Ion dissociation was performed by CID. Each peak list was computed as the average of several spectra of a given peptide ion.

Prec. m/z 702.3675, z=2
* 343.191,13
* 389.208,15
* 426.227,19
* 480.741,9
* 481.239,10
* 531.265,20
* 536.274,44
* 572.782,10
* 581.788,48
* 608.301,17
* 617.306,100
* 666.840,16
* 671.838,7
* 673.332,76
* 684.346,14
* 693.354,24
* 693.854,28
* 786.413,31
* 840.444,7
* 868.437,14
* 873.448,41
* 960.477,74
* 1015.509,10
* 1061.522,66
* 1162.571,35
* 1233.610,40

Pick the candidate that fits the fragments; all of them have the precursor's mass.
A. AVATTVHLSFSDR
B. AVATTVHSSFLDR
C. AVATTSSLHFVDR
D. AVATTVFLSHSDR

AVATTSSLHFVDR, listed as C.

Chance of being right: 99%
Fragment matches: 343.191 = b4, 389.208 = y3, 426.227 = b5-H2O, 480.741 = y8²⁺, 481.239 = y8²⁺ isotope, 531.265 = b6, 536.274 = y4, 572.782 = y10-H2O²⁺, 581.788 = y10²⁺, 608.301 = y11-H2O²⁺, 617.306 = y11²⁺, 666.840 = y12²⁺, 673.332 = y5, 693.354 = precursor-H2O²⁺, 693.854 = precursor-H2O²⁺ isotope, 786.413 = y6, 840.444 = a9, 868.437 = b9, 873.448 = y7, 960.477 = y8, 1015.509 = b10, 1061.522 = y9, 1162.571 = y10, 1233.610 = y11